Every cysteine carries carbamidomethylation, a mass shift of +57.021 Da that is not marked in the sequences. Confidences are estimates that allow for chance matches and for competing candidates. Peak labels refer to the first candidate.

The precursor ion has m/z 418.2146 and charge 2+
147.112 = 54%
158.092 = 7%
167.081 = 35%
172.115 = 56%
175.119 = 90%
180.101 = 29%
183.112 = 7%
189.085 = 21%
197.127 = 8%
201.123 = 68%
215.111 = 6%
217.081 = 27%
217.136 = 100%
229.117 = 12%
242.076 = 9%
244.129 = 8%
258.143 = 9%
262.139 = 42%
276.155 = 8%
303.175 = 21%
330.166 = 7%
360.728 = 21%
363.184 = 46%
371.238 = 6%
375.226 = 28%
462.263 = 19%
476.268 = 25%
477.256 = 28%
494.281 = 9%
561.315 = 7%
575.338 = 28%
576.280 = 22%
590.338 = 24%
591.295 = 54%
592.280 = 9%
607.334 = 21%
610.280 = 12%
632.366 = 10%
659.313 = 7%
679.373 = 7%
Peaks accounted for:
mz,ion
147.11,y1 +K
262.14,y2 +D
363.18,y3 +T
476.27,y4 +L
575.34,y5 +V
244.13,y2-18
330.17,int LTD
Leading candidate: MEVLTDK [65%]; or MISEIDK [25%]

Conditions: The sample material stems from Homo sapiens. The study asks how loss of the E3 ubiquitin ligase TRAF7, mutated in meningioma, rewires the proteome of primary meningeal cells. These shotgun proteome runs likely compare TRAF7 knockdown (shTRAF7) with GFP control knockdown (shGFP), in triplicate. Conditions of this sample: material: primary meningeal cells; extract: tryptic digest, total proteome. Enzymatic digestion was performed using trypsin. Instrument for these spectra: Q Exactive HF.